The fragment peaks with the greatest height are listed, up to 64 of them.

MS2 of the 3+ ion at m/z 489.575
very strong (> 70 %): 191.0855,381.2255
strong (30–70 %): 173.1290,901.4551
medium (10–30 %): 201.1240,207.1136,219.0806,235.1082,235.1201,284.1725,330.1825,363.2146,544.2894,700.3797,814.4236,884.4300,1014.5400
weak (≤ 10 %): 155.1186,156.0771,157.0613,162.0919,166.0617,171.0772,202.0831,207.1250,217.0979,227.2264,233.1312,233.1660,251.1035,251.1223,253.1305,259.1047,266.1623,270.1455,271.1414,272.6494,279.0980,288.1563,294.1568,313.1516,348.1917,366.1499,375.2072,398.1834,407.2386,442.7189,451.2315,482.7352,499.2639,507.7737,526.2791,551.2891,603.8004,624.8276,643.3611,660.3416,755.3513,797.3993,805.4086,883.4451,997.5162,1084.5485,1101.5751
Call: SMFSLSNGVYPHK (0.99)
Modified residues: none
Formula: C66H99N17O19S
Theoretical neutral mass: 1465.7024 Da
Share of listed intensity explained: 88%
Backbone bonds with an ion: 10 of 12
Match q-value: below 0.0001
Measured neutral mass: 1465.703 Da
Residues the ladder does not order: S1-M2, H12-K13
Identified fragments:
284.1725: y2
381.2255: y3
544.2894: y4
272.6494: y4 2+
643.3611: y5
700.3797: y6
814.4236: y7
901.4551: y8
451.2315: y8 2+
1014.5400: y9
507.7737: y9 2+
1101.5751: y10
551.2891: y10 2+
624.8276: y11 2+
219.0806: b2
366.1499: b3
266.1623: y2-H2O
363.2146: y3-H2O
526.2791: y4-H2O
797.3993: y7-NH3
883.4451: y8-H2O
884.4300: y8-NH3
442.7189: y8-NH3 2+
997.5162: y9-NH3
499.2639: y9-NH3 2+
1084.5485: y10-NH3
191.0855: a2
173.1290: int SL-CO
201.1240: int SL
202.0831: int SN
207.1136: int FS-CO
207.1250: int PH-CO
217.0979: int FS-H2O
235.1082: int FS
235.1201: int PH
259.1047: int SNG
270.1455: int SLS-H2O
271.1414: int NGV
288.1563: int SLS
330.1825: int FSL-H2O
348.1917: int FSL
398.1834: int YPH

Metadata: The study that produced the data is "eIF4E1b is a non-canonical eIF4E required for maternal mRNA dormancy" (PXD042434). Material from Danio rerio was analysed. Digestion of the proteins employed trypsin. The method of fragmentation was HCD.